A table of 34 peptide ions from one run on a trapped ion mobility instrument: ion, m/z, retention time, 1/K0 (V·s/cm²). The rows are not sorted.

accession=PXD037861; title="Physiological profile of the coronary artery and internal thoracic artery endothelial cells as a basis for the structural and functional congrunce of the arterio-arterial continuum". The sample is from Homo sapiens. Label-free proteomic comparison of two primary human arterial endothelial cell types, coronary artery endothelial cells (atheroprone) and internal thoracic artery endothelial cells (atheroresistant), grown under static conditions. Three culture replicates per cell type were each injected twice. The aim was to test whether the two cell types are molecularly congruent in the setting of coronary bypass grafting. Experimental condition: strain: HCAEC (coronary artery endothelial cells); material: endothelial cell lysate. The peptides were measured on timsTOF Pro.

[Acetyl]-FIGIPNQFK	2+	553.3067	34.8	0.889
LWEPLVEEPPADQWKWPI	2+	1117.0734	45.1	1.262
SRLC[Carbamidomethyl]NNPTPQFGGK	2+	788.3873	12.4	1.029
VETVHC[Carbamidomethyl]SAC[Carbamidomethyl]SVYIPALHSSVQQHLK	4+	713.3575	22.6	0.995
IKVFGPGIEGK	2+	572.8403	17.4	0.943
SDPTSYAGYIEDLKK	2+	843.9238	26.4	1.114
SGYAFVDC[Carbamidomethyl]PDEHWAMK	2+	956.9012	25.8	1.175
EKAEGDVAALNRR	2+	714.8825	9.2	1.017
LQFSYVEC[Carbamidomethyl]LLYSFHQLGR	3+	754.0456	46.5	1.011
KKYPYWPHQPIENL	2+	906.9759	22.8	1.148
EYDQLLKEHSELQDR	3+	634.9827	18.6	0.915
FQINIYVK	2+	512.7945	27.7	0.889
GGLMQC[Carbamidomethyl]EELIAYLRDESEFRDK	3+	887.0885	36.1	1.083
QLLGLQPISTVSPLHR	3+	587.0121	30.1	0.871
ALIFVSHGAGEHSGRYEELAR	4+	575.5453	18.6	0.872
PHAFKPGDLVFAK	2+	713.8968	21.0	1.048
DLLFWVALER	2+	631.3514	44.4	0.954
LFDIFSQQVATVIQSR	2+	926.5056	40.9	1.172
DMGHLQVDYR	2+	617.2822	17.0	0.970
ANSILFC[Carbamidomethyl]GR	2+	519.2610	19.1	0.856
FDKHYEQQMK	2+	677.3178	8.6	1.000
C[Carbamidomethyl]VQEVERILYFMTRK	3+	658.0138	28.6	0.954
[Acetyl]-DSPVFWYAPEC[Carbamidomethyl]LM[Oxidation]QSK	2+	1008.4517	18.9	1.169
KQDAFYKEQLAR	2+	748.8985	12.0	1.040
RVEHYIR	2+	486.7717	7.1	0.864
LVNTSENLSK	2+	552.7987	10.2	0.893
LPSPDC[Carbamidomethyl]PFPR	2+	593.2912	20.7	0.926
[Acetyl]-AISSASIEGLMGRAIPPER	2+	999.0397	28.7	1.214
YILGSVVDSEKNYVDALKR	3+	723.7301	29.6	1.033
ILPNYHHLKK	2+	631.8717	9.3	0.979
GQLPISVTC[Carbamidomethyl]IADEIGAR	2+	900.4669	37.3	1.138
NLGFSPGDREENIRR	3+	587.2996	14.4	0.864
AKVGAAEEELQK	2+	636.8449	9.7	0.955
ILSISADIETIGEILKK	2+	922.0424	44.2	1.248